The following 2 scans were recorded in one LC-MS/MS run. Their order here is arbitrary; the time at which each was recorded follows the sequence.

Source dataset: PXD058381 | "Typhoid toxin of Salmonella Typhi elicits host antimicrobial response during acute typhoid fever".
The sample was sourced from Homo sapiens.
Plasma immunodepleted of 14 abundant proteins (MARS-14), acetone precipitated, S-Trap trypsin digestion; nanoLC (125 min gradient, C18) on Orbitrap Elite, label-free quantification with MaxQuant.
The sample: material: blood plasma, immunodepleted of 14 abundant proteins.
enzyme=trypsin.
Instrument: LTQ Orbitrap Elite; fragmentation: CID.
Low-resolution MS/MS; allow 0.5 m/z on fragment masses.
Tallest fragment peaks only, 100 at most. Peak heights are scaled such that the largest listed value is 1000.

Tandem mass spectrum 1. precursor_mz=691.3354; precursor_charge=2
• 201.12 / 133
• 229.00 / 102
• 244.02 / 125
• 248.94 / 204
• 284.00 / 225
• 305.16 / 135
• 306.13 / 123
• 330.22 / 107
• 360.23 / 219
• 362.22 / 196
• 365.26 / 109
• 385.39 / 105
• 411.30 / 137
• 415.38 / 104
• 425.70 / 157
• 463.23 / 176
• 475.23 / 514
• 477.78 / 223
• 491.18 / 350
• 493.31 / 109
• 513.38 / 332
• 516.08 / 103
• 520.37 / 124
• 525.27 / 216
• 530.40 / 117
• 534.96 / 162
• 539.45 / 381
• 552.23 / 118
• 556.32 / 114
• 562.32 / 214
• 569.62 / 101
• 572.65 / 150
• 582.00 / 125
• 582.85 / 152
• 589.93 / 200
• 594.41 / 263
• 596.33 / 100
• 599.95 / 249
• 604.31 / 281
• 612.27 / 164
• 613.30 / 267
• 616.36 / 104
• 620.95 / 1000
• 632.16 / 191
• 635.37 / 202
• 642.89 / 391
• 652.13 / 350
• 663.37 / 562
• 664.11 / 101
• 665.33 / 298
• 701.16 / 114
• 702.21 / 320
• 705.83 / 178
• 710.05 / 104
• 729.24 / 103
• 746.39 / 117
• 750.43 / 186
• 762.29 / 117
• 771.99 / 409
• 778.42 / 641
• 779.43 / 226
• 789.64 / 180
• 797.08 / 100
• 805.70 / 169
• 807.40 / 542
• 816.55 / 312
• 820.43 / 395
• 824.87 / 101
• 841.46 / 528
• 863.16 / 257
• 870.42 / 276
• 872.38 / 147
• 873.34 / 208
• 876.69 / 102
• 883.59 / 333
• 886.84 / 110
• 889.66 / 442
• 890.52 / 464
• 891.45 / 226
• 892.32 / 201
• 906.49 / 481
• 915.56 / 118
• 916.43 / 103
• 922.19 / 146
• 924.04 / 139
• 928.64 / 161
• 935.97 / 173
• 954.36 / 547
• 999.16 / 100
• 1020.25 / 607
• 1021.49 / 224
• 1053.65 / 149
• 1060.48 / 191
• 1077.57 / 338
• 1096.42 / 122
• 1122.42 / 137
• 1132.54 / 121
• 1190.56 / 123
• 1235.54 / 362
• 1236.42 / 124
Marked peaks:
- y4, 475.23
- y5, 562.32
- y6, 663.37
- y7, 778.42
- y8, 906.49
- y10, 1077.57
- y10++, 539.45
- y11++, 620.95
- b2, 305.16
- b3, 362.22
- b5, 604.31
- b7, 820.43
- b10, 1122.42
- b11, 1235.54
- y10-NH3, 1060.48
- y7 isotope, 779.43
- b11 isotope, 1236.42
Best hit: [Formyl]-IYGNQDTSSQLK [very likely, 85%]
Retention time: 51.7 min

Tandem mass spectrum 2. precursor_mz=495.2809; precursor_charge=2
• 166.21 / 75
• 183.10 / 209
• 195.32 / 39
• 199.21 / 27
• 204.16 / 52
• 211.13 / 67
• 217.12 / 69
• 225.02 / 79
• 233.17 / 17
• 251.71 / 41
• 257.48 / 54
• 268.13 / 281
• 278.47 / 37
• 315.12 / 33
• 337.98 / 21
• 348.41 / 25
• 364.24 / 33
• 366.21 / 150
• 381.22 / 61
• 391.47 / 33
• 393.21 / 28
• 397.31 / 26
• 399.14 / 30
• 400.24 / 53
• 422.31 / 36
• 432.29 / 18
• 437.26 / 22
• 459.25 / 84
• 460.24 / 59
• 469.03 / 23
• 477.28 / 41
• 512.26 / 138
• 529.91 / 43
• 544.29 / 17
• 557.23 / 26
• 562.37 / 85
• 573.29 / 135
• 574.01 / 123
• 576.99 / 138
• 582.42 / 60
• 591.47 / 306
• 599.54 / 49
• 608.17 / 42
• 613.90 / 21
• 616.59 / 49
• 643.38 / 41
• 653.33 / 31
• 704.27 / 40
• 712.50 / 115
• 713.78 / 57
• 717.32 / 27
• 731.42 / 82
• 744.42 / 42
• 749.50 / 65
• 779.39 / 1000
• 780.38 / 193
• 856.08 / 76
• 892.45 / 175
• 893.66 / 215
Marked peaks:
- y5, 591.47
- y7, 779.39
- y8, 892.45
- b2, 211.13
- b3, 268.13
- b4, 399.14
- b5, 512.26
- b7, 712.50
- y5-H2O, 573.29
- y6-H2O, 704.27
- b4-H2O, 381.22
- a2, 183.10
- y7 isotope, 780.38
Best hit: PLGMISLMK [near certain, 99%]
Retention time: 97.0 min